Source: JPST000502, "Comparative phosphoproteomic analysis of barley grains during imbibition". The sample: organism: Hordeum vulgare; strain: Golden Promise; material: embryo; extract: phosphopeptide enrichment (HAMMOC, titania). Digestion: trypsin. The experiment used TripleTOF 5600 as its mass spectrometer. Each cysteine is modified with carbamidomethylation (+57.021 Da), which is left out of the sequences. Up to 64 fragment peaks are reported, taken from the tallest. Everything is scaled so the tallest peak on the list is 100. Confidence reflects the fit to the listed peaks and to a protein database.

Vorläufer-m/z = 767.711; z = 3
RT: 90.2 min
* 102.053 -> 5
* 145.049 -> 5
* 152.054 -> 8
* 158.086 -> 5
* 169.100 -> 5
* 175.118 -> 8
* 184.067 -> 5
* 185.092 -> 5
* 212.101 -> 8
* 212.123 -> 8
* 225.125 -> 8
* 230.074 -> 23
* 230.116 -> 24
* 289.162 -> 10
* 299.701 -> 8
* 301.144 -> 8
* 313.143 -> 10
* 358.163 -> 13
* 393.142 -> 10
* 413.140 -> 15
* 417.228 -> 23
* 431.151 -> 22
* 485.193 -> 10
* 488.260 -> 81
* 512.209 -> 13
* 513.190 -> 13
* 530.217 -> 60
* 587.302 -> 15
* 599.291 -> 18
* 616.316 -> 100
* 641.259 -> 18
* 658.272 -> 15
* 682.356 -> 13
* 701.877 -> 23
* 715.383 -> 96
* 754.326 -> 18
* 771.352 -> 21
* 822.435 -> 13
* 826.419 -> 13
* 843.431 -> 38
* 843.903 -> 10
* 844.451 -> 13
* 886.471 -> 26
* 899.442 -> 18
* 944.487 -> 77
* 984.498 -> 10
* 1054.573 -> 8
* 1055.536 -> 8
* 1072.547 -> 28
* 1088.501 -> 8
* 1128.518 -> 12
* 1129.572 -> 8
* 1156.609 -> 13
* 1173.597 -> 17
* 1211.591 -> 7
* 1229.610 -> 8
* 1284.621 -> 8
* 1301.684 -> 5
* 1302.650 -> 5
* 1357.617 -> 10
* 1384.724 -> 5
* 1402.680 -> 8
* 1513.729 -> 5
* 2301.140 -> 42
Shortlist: {"NDSNVQLQTQTQTQVQAQNR": 0.99}
Elemental formula: C91H153N33O37; Calculated monoisotopic mass: 2300.1105 Da; Order not shown by the fragments: N1-D2, S3-N4, T9-Q10
What each peak is: y1 (175.118), b2 (230.074), y2 (289.162), b4-H2O (413.140), y3 (417.228), b4 (431.151), y4 (488.260), b5-H2O (512.209), b5-NH3 (513.190), b5 (530.217), y10 2+ (587.302), y5-NH3 (599.291), y5 (616.316), b6-NH3 (641.259), b6 (658.272), y6 (715.383), b7-NH3 (754.326), b7 (771.352), y14 2+ (822.435), y7-NH3 (826.419), y7 (843.431), y15 2+ (886.471), y8 (944.487), y17-NH3 2+ (984.498), y9-NH3 (1055.536), y9 (1072.547), b10 (1128.518), y10 (1173.597), y11-NH3 (1284.621), b12 (1357.617), y12 (1402.680), y13-NH3 (1513.729)